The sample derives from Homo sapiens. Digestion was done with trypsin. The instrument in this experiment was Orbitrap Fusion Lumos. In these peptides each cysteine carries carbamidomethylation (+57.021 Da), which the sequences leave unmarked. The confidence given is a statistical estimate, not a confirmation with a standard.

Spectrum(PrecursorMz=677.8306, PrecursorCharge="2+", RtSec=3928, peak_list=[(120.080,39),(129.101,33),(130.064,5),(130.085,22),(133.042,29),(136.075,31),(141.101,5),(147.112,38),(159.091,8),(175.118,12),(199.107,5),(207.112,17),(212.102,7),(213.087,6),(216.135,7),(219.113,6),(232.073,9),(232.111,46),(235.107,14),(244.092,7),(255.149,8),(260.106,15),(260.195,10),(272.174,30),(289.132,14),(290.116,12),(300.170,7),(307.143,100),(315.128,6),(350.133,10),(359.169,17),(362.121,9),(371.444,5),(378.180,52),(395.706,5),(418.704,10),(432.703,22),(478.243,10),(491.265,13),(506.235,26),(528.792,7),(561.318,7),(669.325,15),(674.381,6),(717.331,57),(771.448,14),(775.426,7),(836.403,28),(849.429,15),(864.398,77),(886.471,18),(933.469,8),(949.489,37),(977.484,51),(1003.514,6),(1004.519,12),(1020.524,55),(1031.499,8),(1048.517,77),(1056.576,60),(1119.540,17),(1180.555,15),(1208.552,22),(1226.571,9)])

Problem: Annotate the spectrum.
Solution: imm. F 120.080; y1-H2O 129.101; y1-NH3 130.085; imm. C(cam) 133.042; y1 147.112; internal-SF-CO 207.112; internal-PN 212.102; internal-AC 232.073; internal-SF 235.107; y2-H2O 289.132; y2-NH3 290.116; y2 307.143; internal-DSF 350.133; b3 359.169; y3 378.180; b7++ 432.703; a4 478.243; y4 491.265; b4 506.235; parent-NH3++ 669.325; b6 717.331; a7 836.403; y7 849.429; b7 864.398; a8 949.489; b8 977.484; a9 1020.524; b9-NH3 1031.499; b9 1048.517; y10-H2O 1180.555; b10 1208.552

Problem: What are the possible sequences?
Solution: RDSFPNFLACK
Match probability: 99%

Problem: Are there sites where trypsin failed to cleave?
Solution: 1; cleavage was missed after R1.

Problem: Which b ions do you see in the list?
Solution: b3, b4, b6, b7, b8, b9 and b10.

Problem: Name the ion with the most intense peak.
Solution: Ion y2 is the peak at m/z 307.143: the last 2 residues (CK), charge 1+.

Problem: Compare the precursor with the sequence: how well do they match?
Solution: By calculation the m/z is 677.8323, which means an error of -2.4 ppm.